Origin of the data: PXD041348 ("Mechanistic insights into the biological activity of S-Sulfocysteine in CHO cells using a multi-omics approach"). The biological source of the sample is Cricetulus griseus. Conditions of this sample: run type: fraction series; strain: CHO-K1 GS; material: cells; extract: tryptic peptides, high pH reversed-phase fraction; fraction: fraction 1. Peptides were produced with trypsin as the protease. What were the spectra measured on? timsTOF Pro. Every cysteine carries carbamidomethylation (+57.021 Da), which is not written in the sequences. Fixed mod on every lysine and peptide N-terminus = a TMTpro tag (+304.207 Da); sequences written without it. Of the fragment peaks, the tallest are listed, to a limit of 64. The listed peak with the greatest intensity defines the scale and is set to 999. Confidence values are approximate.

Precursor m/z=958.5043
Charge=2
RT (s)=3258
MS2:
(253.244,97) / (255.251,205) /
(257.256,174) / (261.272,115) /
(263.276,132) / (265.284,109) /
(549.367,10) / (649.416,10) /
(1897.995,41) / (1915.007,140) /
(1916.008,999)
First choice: AESTEQESTTPK
ID confidence: uncertain
Competing matches: nothing close
Neutral mass: 1914.994 Da
Annotation:
1916.008: precursor
649.416: y3